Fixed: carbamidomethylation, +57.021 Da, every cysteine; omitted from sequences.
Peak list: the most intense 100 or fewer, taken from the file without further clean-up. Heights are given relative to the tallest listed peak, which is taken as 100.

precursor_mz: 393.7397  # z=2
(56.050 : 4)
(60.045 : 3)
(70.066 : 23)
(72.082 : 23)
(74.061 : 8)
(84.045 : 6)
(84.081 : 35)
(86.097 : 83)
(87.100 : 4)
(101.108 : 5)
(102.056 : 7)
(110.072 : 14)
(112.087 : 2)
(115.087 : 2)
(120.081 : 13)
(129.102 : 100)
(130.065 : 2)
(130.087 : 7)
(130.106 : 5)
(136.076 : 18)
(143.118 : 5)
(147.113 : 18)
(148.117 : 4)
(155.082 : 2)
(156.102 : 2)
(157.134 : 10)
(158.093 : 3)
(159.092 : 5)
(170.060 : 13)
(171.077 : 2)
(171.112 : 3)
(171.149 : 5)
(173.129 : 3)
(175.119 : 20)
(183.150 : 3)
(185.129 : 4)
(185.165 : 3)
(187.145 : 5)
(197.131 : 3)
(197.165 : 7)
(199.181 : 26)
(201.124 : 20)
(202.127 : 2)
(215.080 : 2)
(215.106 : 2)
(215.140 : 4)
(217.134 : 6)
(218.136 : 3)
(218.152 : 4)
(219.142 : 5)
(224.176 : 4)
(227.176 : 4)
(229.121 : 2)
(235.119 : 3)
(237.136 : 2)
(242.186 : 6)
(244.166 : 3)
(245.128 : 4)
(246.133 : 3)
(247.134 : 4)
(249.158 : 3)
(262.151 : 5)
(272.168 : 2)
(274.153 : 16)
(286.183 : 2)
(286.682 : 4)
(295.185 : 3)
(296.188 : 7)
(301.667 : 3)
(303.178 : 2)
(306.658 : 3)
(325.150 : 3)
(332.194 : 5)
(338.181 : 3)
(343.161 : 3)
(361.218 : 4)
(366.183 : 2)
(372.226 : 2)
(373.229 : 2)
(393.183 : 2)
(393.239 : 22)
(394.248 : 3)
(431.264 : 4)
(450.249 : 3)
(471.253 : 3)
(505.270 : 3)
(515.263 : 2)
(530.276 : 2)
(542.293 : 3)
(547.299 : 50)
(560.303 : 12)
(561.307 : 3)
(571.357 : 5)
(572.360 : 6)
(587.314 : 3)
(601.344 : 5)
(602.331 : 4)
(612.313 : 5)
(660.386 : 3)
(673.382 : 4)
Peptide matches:
1. LIDGLGAK 55%
Precursor neutral mass: 785.465 Da
Marked peaks:
84.081 → imm K-NH3
86.097 → imm L/I
87.100 → imm L/I isotope
101.108 → imm K
129.102 → y1-H2O
130.087 → y1-NH3
130.106 → y1-H2O isotope
147.113 → y1
148.117 → y1 isotope
199.181 → a2
201.124 → y2-NH3
202.127 → y2-NH3 isotope
218.152 → y2
227.176 → b2
343.161 → internal-DGLG
542.293 → y6-H2O
560.303 → y6
561.307 → y6 isotope
673.382 → y7

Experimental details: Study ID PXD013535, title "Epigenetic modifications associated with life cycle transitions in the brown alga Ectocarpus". The material is from Ectocarpus siliculosus. Recorded for this sample: strain: Ec32; material: histones from isolated nuclei; extract: acid-extracted histones, SDS-PAGE gel band, protease digest. Peptides were produced with trypsin as the protease. Instrument: Q Exactive HF-X, HCD.